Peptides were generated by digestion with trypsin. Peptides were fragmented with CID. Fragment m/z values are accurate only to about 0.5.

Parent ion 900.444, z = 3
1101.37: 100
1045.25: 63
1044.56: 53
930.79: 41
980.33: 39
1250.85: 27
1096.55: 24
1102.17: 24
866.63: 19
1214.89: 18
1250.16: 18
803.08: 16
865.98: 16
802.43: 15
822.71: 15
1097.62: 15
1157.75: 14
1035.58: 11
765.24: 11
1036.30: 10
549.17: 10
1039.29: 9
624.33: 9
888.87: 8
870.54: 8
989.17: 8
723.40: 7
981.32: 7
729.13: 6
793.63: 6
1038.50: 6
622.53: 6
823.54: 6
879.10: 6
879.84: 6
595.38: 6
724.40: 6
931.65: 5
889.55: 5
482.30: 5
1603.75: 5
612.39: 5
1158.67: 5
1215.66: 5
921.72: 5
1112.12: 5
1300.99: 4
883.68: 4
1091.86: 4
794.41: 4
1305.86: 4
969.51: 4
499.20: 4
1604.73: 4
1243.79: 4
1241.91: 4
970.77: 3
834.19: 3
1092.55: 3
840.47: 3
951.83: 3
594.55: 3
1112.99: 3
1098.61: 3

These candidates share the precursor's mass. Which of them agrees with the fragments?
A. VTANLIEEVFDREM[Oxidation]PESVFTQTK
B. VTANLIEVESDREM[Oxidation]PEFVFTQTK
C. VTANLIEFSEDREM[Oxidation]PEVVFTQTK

B
Matched ions (b and y): 18 for A, 28 for B and 17 for C.

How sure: 0.99
Assignments: [(482.30, "b5-17"), (499.20, "b5"), (595.38, "b6-17"), (612.39, "b6"), (622.53, "y10(2+)"), (624.33, "y5"), (729.13, "b13(2+)"), (765.24, "y12(2+)"), (802.43, "b14(2+)"), (822.71, "y13(2+)"), (840.47, "b8"), (865.98, "y14(2+)"), (870.54, "y7"), (930.79, "y15(2+)"), (969.51, "b9"), (980.33, "y16(2+)"), (989.17, "b17(2+)"), (1035.58, "y17-18(2+)"), (1044.56, "y17(2+)"), (1096.55, "y9"), (1097.62, "y9 isotope"), (1101.37, "y18(2+)"), (1112.12, "b19(2+)"), (1157.75, "y19(2+)"), (1214.89, "y20(2+)"), (1243.79, "y10"), (1250.16, "y21(2+)"), (1603.75, "b14"), (1604.73, "b14 isotope")]